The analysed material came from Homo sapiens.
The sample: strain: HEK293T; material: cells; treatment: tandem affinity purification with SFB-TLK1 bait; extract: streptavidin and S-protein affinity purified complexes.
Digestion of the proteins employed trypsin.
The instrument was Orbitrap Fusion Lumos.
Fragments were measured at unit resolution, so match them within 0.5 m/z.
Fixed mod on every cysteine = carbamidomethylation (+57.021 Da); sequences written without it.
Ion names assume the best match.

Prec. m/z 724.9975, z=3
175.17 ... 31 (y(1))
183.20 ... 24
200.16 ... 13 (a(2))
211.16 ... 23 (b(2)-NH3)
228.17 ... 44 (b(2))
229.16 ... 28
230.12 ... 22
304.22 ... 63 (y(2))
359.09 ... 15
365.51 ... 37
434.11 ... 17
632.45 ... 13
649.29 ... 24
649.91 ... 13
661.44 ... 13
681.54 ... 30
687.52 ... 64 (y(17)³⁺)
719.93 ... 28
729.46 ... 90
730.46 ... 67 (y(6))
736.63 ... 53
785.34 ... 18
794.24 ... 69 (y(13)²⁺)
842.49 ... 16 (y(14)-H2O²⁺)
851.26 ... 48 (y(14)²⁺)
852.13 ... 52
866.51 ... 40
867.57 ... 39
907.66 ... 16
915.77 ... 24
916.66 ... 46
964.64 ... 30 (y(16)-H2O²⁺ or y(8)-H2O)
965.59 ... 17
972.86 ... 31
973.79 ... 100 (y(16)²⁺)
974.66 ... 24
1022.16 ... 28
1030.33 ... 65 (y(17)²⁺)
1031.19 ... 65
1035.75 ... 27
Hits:
1) INN[+0.9840]EDNSQFKDHPTLN[+0.9840]ER (0.30)
2) INNEDN[+0.9840]SQFKDHPTLN[+0.9840]ER (0.25)
3) INN[+0.9840]EDN[+0.9840]SQFKDHPTLNER (0.15)
4) INNEDN[+0.9840]SQ[+0.9840]FKDHPTLNER (0.10)
These differ only in where the modification sits.